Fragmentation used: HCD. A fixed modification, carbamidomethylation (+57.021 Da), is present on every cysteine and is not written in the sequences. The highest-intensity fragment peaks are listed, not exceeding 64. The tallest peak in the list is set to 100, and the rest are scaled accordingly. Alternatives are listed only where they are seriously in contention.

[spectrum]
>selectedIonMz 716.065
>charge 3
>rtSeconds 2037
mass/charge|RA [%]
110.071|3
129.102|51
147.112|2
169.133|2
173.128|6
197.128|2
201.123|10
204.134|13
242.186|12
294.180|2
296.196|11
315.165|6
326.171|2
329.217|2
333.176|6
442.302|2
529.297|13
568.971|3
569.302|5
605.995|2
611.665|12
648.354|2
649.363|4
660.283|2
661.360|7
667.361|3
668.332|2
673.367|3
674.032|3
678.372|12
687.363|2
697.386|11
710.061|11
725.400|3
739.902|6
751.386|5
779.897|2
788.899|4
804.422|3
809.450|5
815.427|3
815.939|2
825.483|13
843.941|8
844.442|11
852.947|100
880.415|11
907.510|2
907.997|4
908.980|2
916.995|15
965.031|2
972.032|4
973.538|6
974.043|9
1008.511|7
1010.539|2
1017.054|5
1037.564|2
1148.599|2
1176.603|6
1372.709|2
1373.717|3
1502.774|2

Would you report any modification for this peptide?
None.

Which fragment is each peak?
m/z 129.102: y1-H2O
m/z 147.112: y1
m/z 169.133: internal PV-CO
m/z 173.128: a2
m/z 197.128: internal PV
m/z 201.123: b2
m/z 204.134: y2
m/z 242.186: internal IK
m/z 296.196: b3-H2O
m/z 315.165: y3-H2O
m/z 326.171: internal PVE
m/z 329.217: internal SIK
m/z 333.176: y3
m/z 442.302: b4
m/z 529.297: y5
m/z 611.665: y17^3+
m/z 649.363: y18^3+
m/z 661.360: b12^2+
m/z 668.332: internal PEGVRE
m/z 678.372: y19^3+
m/z 697.386: y7
m/z 710.061: parent-H2O^3+
m/z 725.400: b13^2+
m/z 739.902: y14^2+
m/z 804.422: y15^2+
m/z 809.450: b15^2+
m/z 825.483: y8
m/z 843.941: y16-H2O^2+
m/z 844.442: y16-NH3^2+
m/z 852.947: y16^2+
m/z 907.510: b17^2+
m/z 907.997: y17-H2O^2+
m/z 916.995: y17^2+
m/z 965.031: y18-NH3^2+
m/z 972.032: b18^2+
m/z 973.538: y18^2+
m/z 974.043: y18^2+ M+1
m/z 1017.054: y19^2+
m/z 1037.564: y10
m/z 1148.599: y11-H2O

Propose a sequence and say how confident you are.
ISIKPEGVREPDKPAPVEGK
Estimated confidence: 99%
Lower-ranked matches: none close